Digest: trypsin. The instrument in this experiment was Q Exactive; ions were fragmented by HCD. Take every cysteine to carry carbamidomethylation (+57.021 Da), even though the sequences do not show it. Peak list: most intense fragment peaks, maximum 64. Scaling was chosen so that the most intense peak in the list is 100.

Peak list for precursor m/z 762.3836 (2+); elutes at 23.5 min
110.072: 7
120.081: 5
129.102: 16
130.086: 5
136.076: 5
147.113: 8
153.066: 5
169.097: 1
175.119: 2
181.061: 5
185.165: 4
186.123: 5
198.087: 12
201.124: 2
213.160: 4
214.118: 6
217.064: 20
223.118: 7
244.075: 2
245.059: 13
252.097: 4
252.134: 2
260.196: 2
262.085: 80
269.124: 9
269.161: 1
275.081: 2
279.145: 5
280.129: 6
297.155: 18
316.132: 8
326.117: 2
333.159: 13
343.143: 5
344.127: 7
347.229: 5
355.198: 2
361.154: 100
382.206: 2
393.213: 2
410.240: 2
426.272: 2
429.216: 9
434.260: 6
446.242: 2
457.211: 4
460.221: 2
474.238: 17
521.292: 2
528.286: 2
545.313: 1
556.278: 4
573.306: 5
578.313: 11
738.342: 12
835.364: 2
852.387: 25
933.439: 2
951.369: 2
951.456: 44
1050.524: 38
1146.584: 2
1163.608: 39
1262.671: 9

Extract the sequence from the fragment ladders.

The precursor appears at m/z 762.3836 with charge 2+; its neutral mass is 1522.753 Da.

Series: y; read from: C-terminus; start: water plus a proton (19.018):
y1 147.113: +128.095 = K
y2 260.196: +113.083 = L/I
y3 347.229: +87.033 = S
y4 434.260: +87.031 = S
y5 521.292: +87.032 = S
y6 578.313: +57.021 = G
y7 738.342: +160.029 = C(+57.02)
y8 852.387: +114.045 = N
y9 951.456: +99.069 = V
y10 1050.524: +99.068 = V
y11 1163.608: +113.084 = L/I
y12 1262.671: +99.063 = V
Delta (MH+ - last y): 261.09 = possibly C(+57.02) + T, or M(+15.99) + N

With a proton (1.007) as the starting point, the b ladder from the N-terminus reads:
b2 262.085: +261.078 = possibly C(+57.02) + T, or M(+15.99) + N
b3 361.154: +99.069 = V
b4 474.238: +113.084 = L/I
b5 573.306: +99.068 = V

These steps get as far as (261.078 Da)VLVVNCGSSSLK, leaving the gaps open. Each L may be isoleucine.

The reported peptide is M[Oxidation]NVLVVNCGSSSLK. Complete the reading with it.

261.078 Da is M[Oxidation]N, whose residues add up to 261.078.
Calculated mass 1522.748 Da; observed 1522.753 Da.

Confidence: 99%
Peak annotations: 361.154 -> b3, 262.085 -> b2, 951.456 -> y9, 1163.608 -> y11, 1050.524 -> y10, 852.387 -> y8, 297.155 -> b3-CH4SO, 474.238 -> b4, 129.102 -> y1-H2O, 245.059 -> b2-NH3, 333.159 -> a3, 738.342 -> y7, 198.087 -> b2-CH4SO, 578.313 -> y6, 1262.671 -> y12, 147.113 -> y1, 344.127 -> b3-NH3, 434.260 -> y4, 214.118 -> internal NV, 130.086 -> y1-NH3, 343.143 -> b3-H2O, 186.123 -> internal NV-CO, 347.229 -> y3, 573.306 -> b5, 185.165 -> internal VL-CO, 213.160 -> internal VL, 457.211 -> b4-NH3, 556.278 -> b5-NH3, 410.240 -> b4-CH4SO, 521.292 -> y5, 933.439 -> y9-H2O, 835.364 -> y8-NH3, 244.075 -> b2-H2O, 275.081 -> internal NC, 260.196 -> y2, 446.242 -> a4, 201.124 -> internal SL, 1146.584 -> y11-NH3, 426.272 -> internal NVLV, 545.313 -> a5